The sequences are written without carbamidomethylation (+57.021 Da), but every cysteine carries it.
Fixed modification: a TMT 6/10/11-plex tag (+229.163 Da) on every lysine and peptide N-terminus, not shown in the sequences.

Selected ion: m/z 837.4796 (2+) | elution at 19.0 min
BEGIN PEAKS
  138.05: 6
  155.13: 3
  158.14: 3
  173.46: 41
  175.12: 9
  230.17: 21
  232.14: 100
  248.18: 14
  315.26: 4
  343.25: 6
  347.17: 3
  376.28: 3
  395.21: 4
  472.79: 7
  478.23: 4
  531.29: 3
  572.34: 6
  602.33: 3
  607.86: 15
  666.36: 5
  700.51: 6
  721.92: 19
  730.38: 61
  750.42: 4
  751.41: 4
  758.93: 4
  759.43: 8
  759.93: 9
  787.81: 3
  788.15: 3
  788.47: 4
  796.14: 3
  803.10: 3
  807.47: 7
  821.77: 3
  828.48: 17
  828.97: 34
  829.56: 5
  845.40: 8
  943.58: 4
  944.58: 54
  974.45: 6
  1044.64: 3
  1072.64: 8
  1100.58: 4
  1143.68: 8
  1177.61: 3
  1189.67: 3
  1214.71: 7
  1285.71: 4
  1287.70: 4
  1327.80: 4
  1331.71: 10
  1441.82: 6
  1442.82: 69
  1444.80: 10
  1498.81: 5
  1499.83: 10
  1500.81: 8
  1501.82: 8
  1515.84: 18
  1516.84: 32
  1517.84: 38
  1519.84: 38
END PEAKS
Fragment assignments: 232.14 y2, 1442.82 b10, 730.38 y8, 944.58 b4, 828.97 parent-NH3++, 230.17 cleaved tag, 721.92 b10++, 828.48 parent-H2O++, 607.86 b8++, 1331.71 y11, 1499.83 b11, 175.12 y1, 1143.68 b7, 1072.64 b6, 845.40 y9, 1214.71 b8, 700.51 b2, 343.25 b1, 974.45 y10, 572.34 b7++, 666.36 y11++, 829.56 b3, 750.42 b11++, 315.26 a1, 1327.80 b9, 347.17 y3, 531.29 y5, 1044.64 a6, 602.33 y6
Sequence: IKEN[Deamidated]GAAALDGR, probability 90%
Mods: deamidation on N4
Molecular formula: C66[13C]8H126N18[15N]2O23
Calculated mass: 1672.9514 Da
Error: -4.0 ppm
Bond coverage: 10 of 11
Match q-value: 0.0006
Species: Homo sapiens
Neutral mass: 1672.945 Da

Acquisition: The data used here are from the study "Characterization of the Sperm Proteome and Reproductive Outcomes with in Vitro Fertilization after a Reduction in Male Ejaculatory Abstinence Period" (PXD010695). Taxon: Homo sapiens. Conditions of this sample: material: sperm from semen; clinical group: normal. The protease here was trypsin. The instrument was Orbitrap Fusion, and the fragmentation method was HCD.